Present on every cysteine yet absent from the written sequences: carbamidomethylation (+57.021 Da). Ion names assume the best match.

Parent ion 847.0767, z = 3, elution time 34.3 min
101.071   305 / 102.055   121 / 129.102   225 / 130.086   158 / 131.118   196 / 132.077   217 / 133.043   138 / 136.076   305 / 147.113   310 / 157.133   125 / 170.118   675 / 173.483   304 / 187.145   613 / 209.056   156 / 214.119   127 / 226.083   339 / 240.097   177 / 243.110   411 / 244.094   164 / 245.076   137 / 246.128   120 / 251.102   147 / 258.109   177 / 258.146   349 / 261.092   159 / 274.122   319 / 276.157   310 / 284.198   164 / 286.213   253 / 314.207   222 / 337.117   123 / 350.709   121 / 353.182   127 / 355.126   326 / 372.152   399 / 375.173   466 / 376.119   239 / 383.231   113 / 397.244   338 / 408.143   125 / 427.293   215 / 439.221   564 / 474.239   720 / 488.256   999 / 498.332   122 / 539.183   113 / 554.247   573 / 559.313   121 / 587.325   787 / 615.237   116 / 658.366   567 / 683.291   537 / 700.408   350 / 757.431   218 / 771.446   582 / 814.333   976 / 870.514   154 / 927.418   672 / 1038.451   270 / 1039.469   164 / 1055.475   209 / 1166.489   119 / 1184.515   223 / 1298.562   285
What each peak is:
mz,ion
488.26,b3
814.33,y6
587.33,b4
474.24,int(CK(+86.04)V)
927.42,y7
771.45,b6
554.25,y4
439.22,y3
683.29,y5
375.17,int(CK(+86.04))
243.11,int(NQ)
372.15,int(NQE)
700.41,b5
258.15,y2-H2O
226.08,int(EN-H2O)
274.12,b2
147.11,y1
276.16,y2
136.08,imm(Y)
101.07,imm(Q)
1298.56,y10
1038.45,y8-NH3
286.21,int(K(+86.04)V-CO)
376.12,int(MED)
129.10,y1-H2O
1184.52,y9
314.21,int(K(+86.04)V)
427.29,int(K(+86.04)VL)
1055.48,y8
240.10,int(QE-H2O)
258.11,int(QE)
244.09,int(EN)
284.20,int(VLA)
261.09,int(ME)
130.09,y1-NH3
870.51,b7
133.04,imm(C(cam))
245.08,int(ED)
214.12,int(VN)
408.14,int(EDY)
498.33,int(K(+86.04)VLA)
350.71,b5²⁺
102.06,imm(E)
246.13,a2
539.18,int(MEDY)
Candidate peptides: {"ICK(+86.04)VLAVNQENEQLMEDYEK": 0.90}
Mods: hydroxyisobutyrylation on K3; Formula: C108H175N27O39S2; Calculated monoisotopic mass: 2538.1982 Da; Intensity explained: 76%; Bond coverage: 16 of 19; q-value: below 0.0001; Taxon: Mus musculus; Order taken from the database: I1-C2, N8-E10

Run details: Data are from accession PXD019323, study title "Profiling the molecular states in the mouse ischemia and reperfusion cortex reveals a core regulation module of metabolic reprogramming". The sample was obtained from Mus musculus. Brain tissue lysed in 8 M urea, reduced, alkylated, trypsin digested; lactylpeptides enriched with pan anti-lactyllysine antibody beads; nanoLC (EASY-nLC 1000, 15 cm C18) on Q Exactive Plus, DDA top 12. Protease: trypsin. Mass spectrometer: Q Exactive Plus. Fragmentation method: HCD.